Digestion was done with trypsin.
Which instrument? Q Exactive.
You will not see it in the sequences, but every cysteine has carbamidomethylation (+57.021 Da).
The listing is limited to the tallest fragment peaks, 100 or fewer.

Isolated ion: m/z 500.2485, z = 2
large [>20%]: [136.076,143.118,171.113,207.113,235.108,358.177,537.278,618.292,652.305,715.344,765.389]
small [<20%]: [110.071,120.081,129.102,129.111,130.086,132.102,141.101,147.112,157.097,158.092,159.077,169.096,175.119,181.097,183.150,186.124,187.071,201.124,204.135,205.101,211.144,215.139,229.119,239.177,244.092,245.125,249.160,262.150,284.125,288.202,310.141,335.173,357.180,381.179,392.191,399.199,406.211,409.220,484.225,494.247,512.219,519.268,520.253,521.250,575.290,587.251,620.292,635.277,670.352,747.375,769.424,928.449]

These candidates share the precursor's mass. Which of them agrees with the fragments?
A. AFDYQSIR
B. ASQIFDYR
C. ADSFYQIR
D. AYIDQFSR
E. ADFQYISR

D
b and y ion matches: 3 for A, 4 for B, 4 for C, 8 for D and 4 for E.

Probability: 99%
Fragment matches: 136.08 is imm(Y); 207.11 is a2; 652.31 is y5; 765.39 is y6; 537.28 is y4; 235.11 is b2; 175.12 is y1; 120.08 is imm(F); 244.09 is internal DQ; 409.22 is y3; 520.25 is y4-NH3; 245.13 is y2-NH3; 262.15 is y2; 519.27 is y4-H2O; 158.09 is y1-NH3; 635.28 is y5-NH3; 392.19 is y3-NH3; 747.38 is y6-H2O; 201.12 is internal ID-CO; 928.45 is y7; 357.18 is internal IDQ; 229.12 is internal ID
Likely also present: VALPPDAMGK, charge 2, m/z 499.77; its peaks: 147.11 is y1; 171.11 is b2; 204.14 is y2; 335.17 is y3; 406.21 is y4; 618.29 is y6; 715.34 is y7